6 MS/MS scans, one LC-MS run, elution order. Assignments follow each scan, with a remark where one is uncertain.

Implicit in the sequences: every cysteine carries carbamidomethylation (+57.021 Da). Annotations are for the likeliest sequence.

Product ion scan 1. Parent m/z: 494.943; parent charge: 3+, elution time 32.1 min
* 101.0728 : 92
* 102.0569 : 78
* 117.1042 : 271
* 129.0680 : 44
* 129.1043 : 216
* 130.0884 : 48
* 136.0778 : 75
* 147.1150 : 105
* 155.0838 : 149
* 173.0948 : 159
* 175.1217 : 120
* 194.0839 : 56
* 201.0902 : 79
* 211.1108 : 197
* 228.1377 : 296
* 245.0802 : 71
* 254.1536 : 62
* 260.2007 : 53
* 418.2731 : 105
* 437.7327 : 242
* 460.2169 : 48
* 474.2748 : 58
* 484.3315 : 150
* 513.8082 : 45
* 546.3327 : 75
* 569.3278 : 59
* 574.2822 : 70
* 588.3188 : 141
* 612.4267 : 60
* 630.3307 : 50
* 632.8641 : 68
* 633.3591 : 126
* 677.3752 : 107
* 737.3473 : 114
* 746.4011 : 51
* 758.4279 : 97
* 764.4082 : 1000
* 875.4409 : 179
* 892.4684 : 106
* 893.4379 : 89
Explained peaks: [(175.1217, "y1 +R"), (484.3315, "y4 +PLV"), (612.4267, "y5 +K"), (513.8082, "y9^2"), (201.0902, "b2 +AE"), (569.3278, "y10-NH3^2"), (632.8641, "y11-H2O^2"), (633.3591, "y11-NH3^2"), (173.0948, "a2"), (101.0728, "Imm-Q"), (102.0569, "Imm-E")]
Peptide candidates:
  AEQQDEAVKPLVR (high, 90%)
Theoretical neutral mass: 1481.7838 Da; Bond coverage: 5 of 12; Order taken from the database: A1-E2, D5-V8, P10-V12

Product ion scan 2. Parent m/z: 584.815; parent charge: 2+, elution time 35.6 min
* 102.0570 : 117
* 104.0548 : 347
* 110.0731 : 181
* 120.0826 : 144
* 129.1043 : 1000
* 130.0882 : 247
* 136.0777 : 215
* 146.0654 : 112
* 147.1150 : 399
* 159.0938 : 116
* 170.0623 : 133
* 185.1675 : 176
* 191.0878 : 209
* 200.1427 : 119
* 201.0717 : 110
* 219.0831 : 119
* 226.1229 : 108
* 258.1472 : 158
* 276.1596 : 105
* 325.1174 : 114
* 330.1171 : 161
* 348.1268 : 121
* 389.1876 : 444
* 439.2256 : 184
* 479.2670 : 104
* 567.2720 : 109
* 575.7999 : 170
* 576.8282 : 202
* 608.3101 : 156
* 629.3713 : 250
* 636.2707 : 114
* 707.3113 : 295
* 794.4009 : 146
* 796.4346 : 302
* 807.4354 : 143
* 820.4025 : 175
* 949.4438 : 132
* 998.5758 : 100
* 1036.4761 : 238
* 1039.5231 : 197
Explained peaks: [(147.1150, "y1 +K"), (276.1596, "y2 +E"), (439.2256, "y3 +Y"), (796.4346, "y6 +PLF"), (1039.5231, "y8 +NE"), (129.1043, "y1-H2O"), (130.0882, "y1-NH3"), (258.1472, "y2-H2O"), (226.1229, "b2-NH3"), (575.7999, "p-NH3^2"), (102.0570, "Imm-E"), (120.0826, "Imm-F"), (136.0777, "Imm-Y")]
Peptide candidates:
  KNEPLFYEK picked at isotope +1 (very high, 99%)
Theoretical neutral mass: 1166.5972 Da; Bond coverage: 5 of 8; Order taken from the database: N2-E3, P4-F6

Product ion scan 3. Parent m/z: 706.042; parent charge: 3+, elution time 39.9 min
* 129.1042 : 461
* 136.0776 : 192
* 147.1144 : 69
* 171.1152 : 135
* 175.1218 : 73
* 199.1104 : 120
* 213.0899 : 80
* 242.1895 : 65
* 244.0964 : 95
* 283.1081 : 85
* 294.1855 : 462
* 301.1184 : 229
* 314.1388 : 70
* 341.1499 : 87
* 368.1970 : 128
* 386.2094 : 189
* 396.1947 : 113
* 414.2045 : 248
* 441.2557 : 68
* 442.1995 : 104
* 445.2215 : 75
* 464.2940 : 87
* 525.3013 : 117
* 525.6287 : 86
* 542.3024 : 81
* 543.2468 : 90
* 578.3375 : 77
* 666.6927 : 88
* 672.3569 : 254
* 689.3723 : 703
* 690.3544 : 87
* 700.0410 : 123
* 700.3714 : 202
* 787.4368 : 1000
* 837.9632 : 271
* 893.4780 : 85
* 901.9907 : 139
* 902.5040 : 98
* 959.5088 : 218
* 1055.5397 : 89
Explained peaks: [(175.1218, "y1 +R"), (441.2557, "y7^2"), (689.3723, "y11^2"), (787.4368, "y13^2 +PV"), (837.9632, "y14^2 +T"), (901.9907, "y15^2 +Q"), (959.5088, "y16^2 +D"), (672.3569, "y17^3 +P"), (199.1104, "b2 +TP"), (314.1388, "b3 +D"), (442.1995, "b4 +Q"), (543.2468, "b5 +T"), (893.4780, "y15-NH3^2"), (171.1152, "a2"), (414.2045, "a4"), (700.0410, "p-H2O^3"), (700.3714, "p-NH3^3"), (213.0899, "int(PD)"), (244.0964, "int(DQ)"), (341.1499, "int(PDQ)"), (368.1970, "int(H(+15.99)IT)")]
Peptide candidates:
  TPDQTPVH(+15.99)ITEERPLPNR (very low, 30%)
  another sequence or form (moderate, 70%)

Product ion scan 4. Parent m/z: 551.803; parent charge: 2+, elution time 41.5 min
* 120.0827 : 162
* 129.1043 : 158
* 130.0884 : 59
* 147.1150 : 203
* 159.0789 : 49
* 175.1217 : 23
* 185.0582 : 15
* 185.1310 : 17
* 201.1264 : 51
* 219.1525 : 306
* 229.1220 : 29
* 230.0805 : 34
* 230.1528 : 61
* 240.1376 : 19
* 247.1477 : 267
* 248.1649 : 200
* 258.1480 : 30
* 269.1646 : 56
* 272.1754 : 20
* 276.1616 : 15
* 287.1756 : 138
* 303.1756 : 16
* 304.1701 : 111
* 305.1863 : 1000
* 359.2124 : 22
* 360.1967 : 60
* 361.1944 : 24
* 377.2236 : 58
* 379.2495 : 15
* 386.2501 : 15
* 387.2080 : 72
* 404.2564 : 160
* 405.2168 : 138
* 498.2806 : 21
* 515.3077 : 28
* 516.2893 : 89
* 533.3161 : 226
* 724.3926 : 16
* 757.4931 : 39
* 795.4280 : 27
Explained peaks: [(147.1150, "y1 +K"), (757.4931, "y7"), (379.2495, "y7^2"), (230.0805, "b2 +DN"), (130.0884, "y1-NH3")]
Peptide candidates:
  DNDPSVTIIK picked at isotope +1 (very low, 30%)
  another sequence or form (moderate, 70%)

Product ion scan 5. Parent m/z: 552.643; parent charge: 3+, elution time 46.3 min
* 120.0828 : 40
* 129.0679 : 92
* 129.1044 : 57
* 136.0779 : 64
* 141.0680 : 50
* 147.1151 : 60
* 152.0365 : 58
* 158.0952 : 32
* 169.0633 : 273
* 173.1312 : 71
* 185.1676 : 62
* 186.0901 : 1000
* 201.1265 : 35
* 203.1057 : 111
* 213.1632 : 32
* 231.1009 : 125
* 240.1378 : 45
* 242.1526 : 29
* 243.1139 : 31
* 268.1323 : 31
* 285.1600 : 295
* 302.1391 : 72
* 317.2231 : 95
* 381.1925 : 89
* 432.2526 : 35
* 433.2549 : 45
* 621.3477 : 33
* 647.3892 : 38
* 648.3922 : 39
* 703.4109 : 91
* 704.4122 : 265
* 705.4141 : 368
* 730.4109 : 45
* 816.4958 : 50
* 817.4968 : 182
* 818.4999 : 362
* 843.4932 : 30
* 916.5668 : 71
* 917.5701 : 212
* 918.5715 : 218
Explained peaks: [(381.1925, "y4"), (730.4109, "y7 +VLH"), (843.4932, "y8 +I"), (621.3477, "y12^2"), (231.1009, "b2 +TE"), (302.1391, "b3 +A"), (203.1057, "a2")]
Peptide candidates:
  TEALGVNQIVLHPGAH (high, 85%)
  another sequence or form (very low, 15%)
Theoretical neutral mass: 1654.8791 Da; Bond coverage: 6 of 15; Order taken from the database: T1-E2, G5-Q8, V10-H12, P13-H16

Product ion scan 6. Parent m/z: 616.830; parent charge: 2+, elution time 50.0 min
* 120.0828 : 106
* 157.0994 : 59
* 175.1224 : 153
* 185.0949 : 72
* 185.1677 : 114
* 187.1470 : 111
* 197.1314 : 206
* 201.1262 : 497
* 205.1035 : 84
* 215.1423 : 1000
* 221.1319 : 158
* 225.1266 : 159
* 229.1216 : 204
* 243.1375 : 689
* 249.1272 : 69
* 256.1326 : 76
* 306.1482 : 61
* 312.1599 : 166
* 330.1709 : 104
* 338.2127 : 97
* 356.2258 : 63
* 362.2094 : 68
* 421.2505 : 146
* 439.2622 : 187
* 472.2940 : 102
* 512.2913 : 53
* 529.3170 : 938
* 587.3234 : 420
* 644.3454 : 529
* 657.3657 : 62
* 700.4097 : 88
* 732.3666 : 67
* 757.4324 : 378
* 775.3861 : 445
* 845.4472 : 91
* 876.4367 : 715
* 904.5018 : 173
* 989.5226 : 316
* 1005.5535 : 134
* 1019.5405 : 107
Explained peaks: [(175.1224, "y1 +R"), (472.2940, "y4 +PSL"), (529.3170, "y5 +G"), (644.3454, "y6 +D"), (775.3861, "y7 +M"), (876.4367, "y8 +T"), (989.5226, "y9 +L"), (243.1375, "b2 +EL"), (356.2258, "b3 +L"), (512.2913, "y5-NH3"), (225.1266, "b2-H2O"), (338.2127, "b3-H2O"), (439.2622, "b4-H2O"), (215.1423, "a2"), (157.0994, "int(PS-CO)"), (185.0949, "int(PS)"), (201.1262, "int(SL)")]
Peptide candidates:
  ELLTMDGPSLR picked at isotope +1 (very high, 99%)
Theoretical neutral mass: 1230.6278 Da; Bond coverage: 7 of 10; Order taken from the database: E1-L2, P8-L10

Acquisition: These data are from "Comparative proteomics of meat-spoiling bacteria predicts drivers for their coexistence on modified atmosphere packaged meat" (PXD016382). Conditions of this sample: material: bacterial cells; medium: meat simulation medium; time: exponential growth phase. Cleavage enzyme: trypsin. Fragmentation: HCD; instrument: Q Exactive HF-X.